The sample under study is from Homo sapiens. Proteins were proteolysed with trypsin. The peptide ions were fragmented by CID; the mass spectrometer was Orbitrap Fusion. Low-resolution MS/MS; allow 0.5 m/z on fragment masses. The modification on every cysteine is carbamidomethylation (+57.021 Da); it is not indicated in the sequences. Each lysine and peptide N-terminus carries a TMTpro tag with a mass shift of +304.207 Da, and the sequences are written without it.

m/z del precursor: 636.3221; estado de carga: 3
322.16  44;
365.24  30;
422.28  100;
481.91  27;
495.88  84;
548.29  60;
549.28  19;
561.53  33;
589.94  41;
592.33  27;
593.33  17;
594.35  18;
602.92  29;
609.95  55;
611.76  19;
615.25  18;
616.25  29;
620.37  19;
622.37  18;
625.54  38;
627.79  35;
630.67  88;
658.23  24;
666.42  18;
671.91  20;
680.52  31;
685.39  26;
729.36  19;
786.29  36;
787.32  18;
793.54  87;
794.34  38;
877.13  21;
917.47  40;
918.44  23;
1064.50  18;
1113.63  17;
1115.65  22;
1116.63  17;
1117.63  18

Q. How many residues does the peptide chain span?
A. Length: 13 residues.

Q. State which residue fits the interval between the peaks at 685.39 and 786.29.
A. A difference of 100.90 is observed; it matches threonine (T), residue mass 101.05.

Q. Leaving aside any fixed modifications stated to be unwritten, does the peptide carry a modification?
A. No, nothing to report.

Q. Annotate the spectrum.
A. y2 322.16, b4^2 365.24, b5^2 422.28, b6^2 495.88, y4 548.29, y4 isotope 549.28, b7^2 561.53, y9^2 589.94, b3 592.33, b8-H2O^2 602.92, b8^2 611.76, p-H2O^3 630.67, y10^2 658.23, b9^2 680.52, y5 685.39, b4 or b10^2 729.36, y6 786.29, y6 isotope 787.32, b11^2 793.54, y7 917.47, y7 isotope 918.44, y8 1064.50

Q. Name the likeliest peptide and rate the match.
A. SSIHNFMTHPEFR (99%)

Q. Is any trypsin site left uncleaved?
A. Missed sites: 0.

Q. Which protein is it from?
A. Plasma membrane calcium-transporting ATPase 1 (ATP2B1, P20020), residues 1139 to 1151.

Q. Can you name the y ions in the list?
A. y2, y4, y5, y6, y7, y8, y9 and y10.